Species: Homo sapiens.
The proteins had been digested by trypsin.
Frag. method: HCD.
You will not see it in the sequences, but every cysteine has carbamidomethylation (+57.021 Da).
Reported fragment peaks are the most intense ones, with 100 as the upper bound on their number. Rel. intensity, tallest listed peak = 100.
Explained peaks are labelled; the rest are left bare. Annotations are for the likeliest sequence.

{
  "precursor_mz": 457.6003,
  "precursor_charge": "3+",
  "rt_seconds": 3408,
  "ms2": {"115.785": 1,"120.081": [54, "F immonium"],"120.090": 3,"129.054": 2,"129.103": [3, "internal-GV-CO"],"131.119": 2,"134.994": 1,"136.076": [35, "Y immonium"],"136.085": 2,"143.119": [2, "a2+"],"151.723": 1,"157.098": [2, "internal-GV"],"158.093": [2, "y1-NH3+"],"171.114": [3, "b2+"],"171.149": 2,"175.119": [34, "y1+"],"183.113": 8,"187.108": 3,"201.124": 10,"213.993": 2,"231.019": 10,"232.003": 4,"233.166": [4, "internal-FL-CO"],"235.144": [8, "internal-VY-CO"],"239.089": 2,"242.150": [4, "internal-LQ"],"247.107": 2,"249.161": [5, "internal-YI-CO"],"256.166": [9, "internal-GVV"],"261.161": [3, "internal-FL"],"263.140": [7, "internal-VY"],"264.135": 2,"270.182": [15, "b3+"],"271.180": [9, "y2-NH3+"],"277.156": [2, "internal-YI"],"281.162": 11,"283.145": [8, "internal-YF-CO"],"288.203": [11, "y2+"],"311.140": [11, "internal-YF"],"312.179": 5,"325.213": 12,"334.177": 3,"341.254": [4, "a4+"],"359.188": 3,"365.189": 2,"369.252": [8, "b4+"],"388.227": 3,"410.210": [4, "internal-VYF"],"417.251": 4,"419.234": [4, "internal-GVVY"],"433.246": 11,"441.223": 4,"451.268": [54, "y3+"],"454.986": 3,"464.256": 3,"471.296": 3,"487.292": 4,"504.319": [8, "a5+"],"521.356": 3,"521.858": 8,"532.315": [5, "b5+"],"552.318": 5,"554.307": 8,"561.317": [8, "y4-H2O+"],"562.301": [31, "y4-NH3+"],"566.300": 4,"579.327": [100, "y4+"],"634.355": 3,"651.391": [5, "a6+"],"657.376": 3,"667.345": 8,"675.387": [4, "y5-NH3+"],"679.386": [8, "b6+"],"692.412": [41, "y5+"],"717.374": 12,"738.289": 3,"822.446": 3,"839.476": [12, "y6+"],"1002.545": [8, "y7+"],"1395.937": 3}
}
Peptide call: LGVVYFLQYIR
Estimated probability: 99%
Molecular formula: C68H103N15O15 | Theoretical neutral mass: 1369.7758 Da | Error: +2.4 ppm | Explained intensity: 74% | Bond coverage: 9 of 10 | From protein: Protein sel-1 homolog 1 (SEL1L, Q9UBV2) | Observed mass: 1369.779 Da